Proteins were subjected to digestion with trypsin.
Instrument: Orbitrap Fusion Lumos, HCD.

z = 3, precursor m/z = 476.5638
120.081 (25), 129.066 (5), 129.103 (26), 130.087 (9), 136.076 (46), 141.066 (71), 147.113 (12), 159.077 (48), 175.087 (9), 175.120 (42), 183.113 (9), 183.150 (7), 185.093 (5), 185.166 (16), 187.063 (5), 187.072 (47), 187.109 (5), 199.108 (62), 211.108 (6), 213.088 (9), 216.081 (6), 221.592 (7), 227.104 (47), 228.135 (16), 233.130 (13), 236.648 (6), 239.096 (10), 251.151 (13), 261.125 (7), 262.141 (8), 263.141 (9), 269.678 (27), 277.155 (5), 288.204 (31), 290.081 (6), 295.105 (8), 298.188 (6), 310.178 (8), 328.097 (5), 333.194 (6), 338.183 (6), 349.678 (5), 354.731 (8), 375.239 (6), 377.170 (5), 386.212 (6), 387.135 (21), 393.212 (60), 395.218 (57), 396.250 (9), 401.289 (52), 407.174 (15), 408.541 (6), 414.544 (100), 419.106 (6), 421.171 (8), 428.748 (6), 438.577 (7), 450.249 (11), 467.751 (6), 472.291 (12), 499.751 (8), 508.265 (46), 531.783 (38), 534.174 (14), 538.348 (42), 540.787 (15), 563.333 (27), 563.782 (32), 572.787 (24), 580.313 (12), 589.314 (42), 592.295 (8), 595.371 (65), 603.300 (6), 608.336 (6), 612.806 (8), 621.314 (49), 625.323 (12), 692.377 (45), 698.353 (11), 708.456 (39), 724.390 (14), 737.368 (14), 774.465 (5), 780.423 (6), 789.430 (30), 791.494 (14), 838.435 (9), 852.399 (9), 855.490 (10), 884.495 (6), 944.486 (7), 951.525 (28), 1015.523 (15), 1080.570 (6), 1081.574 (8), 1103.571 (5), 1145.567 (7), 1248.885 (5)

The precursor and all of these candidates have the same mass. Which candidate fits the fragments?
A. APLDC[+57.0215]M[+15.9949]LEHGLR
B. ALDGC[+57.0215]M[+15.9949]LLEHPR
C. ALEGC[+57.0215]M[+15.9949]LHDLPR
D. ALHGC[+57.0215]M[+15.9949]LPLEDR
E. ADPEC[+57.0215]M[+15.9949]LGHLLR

E, that is, ADPEC[+57.0215]M[+15.9949]LGHLLR. Matches (b and y ions) = 2 for A, 1 for B, 1 for C, 1 for D and 15 for E.

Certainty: 99%
Assignments: 159.08 a2, 175.12 y1, 187.07 b2, 269.68 y4^2, 288.20 y2, 298.19 y5^2, 354.73 y6^2, 387.14 PEC[+57.0215] internal, 401.29 y3, 414.54 y10^3, 499.75 y8-NH3^2, 508.27 y8^2, 534.17 PEC[+57.0215]M[+15.9949] internal, 538.35 y4, 540.79 y9-CH4SO^2, 563.78 y9-H2O^2, 572.79 y9^2, 589.31 y10-CH4SO^2, 595.37 y5, 612.81 y10-NH3^2, 621.31 y10^2, 708.46 y6, 791.49 y7-CH4SO, 855.49 y7, 951.53 y8-CH4SO, 1015.52 y8, 1080.57 y9-CH4SO